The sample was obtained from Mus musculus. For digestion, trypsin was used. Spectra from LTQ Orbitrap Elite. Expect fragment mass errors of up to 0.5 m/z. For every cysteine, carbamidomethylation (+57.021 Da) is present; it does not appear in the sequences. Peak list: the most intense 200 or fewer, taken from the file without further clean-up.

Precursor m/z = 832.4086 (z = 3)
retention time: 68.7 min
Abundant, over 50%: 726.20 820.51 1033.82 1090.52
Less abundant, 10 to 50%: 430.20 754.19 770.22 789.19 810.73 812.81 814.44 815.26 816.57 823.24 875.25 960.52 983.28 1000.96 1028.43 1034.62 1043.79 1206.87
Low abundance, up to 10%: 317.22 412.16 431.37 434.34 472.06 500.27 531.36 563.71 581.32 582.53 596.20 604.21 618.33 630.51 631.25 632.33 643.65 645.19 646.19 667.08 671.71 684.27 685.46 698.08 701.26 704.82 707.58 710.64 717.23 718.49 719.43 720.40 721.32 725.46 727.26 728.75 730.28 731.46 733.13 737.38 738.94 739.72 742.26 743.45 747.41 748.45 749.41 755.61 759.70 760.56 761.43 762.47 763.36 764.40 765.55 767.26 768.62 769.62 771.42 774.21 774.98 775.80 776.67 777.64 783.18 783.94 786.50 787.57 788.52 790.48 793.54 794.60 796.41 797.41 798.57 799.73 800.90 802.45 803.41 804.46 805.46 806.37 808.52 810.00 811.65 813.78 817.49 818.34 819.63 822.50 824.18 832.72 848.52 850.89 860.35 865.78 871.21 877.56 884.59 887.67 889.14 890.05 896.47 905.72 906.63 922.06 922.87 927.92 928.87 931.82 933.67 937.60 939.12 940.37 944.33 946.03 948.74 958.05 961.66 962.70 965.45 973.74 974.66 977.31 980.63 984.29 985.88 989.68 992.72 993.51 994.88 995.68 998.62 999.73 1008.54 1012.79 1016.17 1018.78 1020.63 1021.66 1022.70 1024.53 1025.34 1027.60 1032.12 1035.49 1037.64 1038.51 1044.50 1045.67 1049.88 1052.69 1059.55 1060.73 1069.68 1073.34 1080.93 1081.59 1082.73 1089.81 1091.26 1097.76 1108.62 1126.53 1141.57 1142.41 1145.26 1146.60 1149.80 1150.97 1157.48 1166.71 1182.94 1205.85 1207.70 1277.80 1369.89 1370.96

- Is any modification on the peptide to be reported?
  No reportable modification.

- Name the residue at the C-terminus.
  Arginine, symbol R.

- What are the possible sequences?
  MGKITSEELHYFVQNHFTSAR (confidence 99%)

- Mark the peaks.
  317.22,b3
430.20,b4
431.37,b4 isotope
434.34,y4
531.36,b5
581.32,y5
618.33,b6
747.41,b7
754.19,y12 2+
789.19,y20 3+
810.73,y13 2+
814.44,y7-H2O
875.25,y14 2+
960.52,y8
961.66,y8 isotope
983.28,y16 2+
1033.82,y17 2+
1059.55,y9
1060.73,y9 isotope
1090.52,y18 2+
1206.87,y10
1207.70,y10 isotope

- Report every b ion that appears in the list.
  b3, b4, b5, b6 and b7.

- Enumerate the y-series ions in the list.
  y4, y5, y8, y9, y10, y12, y13, y14, y16, y17, y18 and y20.

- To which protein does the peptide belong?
  Cytochrome b-c1 complex subunit 2, mitochondrial (Uqcrc2, Q9DB77), residues 197 to 217.